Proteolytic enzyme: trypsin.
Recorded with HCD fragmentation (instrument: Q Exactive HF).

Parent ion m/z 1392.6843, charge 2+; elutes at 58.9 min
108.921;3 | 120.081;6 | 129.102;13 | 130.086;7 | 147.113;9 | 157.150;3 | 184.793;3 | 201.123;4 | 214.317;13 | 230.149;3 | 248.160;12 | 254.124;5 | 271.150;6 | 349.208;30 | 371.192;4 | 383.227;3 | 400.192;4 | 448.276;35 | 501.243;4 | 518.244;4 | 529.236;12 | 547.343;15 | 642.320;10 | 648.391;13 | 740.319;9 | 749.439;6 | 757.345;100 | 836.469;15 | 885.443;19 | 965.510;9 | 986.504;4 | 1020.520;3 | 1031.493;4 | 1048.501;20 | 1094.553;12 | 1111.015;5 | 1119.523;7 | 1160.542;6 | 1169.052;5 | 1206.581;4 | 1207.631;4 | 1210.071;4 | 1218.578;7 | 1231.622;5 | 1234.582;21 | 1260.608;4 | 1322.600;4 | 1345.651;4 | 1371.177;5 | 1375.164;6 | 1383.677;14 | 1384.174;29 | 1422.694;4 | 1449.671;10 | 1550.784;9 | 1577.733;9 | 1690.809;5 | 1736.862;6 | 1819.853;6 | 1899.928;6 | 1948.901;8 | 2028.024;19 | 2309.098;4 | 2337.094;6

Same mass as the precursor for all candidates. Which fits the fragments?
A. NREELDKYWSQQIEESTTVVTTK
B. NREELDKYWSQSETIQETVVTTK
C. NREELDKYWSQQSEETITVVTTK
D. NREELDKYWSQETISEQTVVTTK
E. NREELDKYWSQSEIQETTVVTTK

Answer: A, NREELDKYWSQQIEESTTVVTTK. Totals of matched b and y ions: 32 for A, 23 for B, 25 for C, 23 for D and 24 for E.

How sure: very high
Labelled peaks: {"y1-18": 129.102, "y1-17": 130.086, "y1": 147.113, "internal TV": 201.123, "y2-18": 230.149, "y2": 248.160, "b2-17": 254.124, "b2": 271.150, "y3": 349.208, "internal QIE": 371.192, "b3": 400.192, "y4": 448.276, "a4": 501.243, "b4": 529.236, "y5": 547.343, "b5": 642.320, "y6": 648.391, "b6-17": 740.319, "y7": 749.439, "b6": 757.345, "y8": 836.469, "b7": 885.443, "y9": 965.510, "b8": 1048.501, "y10": 1094.553, "b18-17^2+": 1111.015, "b18^2+": 1119.523, "b19-17^2+": 1160.542, "b19^2+": 1169.052, "a9": 1206.581, "y11": 1207.631, "b20-17^2+": 1210.071, "b20^2+": 1218.578, "b9": 1234.582, "b21-17^2+": 1260.608, "p-18^2+": 1383.677, "p-17^2+": 1384.174, "b11": 1449.671, "y14": 1550.784, "b12": 1577.733, "b13": 1690.809, "y15": 1736.862, "b14": 1819.853, "y16": 1899.928, "b15": 1948.901, "y17": 2028.024, "a19": 2309.098, "b19": 2337.094}